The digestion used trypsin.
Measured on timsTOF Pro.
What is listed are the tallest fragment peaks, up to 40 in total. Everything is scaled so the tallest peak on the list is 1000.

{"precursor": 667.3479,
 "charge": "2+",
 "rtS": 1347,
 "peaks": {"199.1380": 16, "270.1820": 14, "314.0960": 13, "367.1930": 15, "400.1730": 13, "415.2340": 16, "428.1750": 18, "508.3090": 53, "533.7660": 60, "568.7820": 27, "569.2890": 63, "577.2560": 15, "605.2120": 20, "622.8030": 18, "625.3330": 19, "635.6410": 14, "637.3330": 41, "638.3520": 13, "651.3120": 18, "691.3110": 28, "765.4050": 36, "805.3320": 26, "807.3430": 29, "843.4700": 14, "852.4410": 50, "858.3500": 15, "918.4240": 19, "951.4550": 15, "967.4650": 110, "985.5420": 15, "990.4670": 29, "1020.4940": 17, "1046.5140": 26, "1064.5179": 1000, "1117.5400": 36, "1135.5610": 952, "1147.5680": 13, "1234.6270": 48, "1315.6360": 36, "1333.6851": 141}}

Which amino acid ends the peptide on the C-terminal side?
K = lysine.

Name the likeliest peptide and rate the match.
VVAPDSQETFIK
Assignment confidence: 99%

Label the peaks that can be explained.
y4 at 508.31; y6 at 765.41; y7 at 852.44; y8 at 967.47; y9 at 1064.52; y10 at 1135.56; y11 at 1234.63; b3 at 270.18; b6 at 569.29; y9-H2O at 1046.51; y10-H2O at 1117.54; precursor at 1333.69; int PDSQ at 428.18

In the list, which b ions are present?
b3 and b6.

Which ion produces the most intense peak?
Ion y9 is the peak at m/z 1064.5179: the last 9 residues (PDSQETFIK), charge 1+.

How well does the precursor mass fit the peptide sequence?
Calculated m/z: 667.3535; error: -8.5 ppm.

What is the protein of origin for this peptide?
Mitochondrial protein-like protein Fmp25 (PDIGIT_LOCUS11889, A0A9W4UMM1), residues 136 to 147.